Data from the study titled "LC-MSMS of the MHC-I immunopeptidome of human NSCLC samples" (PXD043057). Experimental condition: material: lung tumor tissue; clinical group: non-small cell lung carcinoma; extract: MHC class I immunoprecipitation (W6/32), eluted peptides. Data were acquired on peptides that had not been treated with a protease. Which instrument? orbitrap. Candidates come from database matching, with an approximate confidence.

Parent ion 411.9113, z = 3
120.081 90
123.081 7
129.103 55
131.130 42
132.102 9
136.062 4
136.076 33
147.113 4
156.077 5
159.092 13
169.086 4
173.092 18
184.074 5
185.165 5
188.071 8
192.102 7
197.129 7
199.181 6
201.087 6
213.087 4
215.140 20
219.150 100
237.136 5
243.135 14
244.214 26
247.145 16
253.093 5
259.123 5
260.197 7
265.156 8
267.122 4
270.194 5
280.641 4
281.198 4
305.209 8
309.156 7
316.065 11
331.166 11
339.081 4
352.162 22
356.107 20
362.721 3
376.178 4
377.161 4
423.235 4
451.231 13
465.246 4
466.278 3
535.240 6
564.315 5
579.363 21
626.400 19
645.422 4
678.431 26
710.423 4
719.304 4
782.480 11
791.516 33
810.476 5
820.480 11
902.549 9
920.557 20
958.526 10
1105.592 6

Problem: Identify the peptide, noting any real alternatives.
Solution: AELELVLRKY - confident, 99%

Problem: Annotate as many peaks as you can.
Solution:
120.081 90 n/a
123.081 7 n/a
129.103 55 n/a
131.130 42 n/a
132.102 9 n/a
136.062 4 n/a
136.076 33 immonium Y
147.113 4 n/a
156.077 5 n/a
159.092 13 n/a
169.086 4 n/a
173.092 18 a2
184.074 5 n/a
185.165 5 n/a
188.071 8 n/a
192.102 7 n/a
197.129 7 n/a
199.181 6 n/a
201.087 6 b2
213.087 4 n/a
215.140 20 n/a
219.150 100 n/a
237.136 5 n/a
243.135 14 n/a
244.214 26 n/a
247.145 16 n/a
253.093 5 n/a
259.123 5 n/a
260.197 7 n/a
265.156 8 n/a
267.122 4 n/a
270.194 5 n/a
280.641 4 n/a
281.198 4 n/a
305.209 8 n/a
309.156 7 n/a
316.065 11 n/a
331.166 11 n/a
339.081 4 n/a
352.162 22 n/a
356.107 20 n/a
362.721 3 n/a
376.178 4 n/a
377.161 4 n/a
423.235 4 n/a
451.231 13 n/a
465.246 4 n/a
466.278 3 y3
535.240 6 n/a
564.315 5 n/a
579.363 21 y4
626.400 19 n/a
645.422 4 n/a
678.431 26 y5
710.423 4 n/a
719.304 4 n/a
782.480 11 n/a
791.516 33 y6
810.476 5 n/a
820.480 11 n/a
902.549 9 y7-H2O
920.557 20 y7
958.526 10 n/a
1105.592 6 n/a

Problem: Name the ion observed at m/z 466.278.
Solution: Peak at m/z 466.278, assigned y3: the last 3 residues (RKY), charge 1+.

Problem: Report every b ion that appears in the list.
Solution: b2.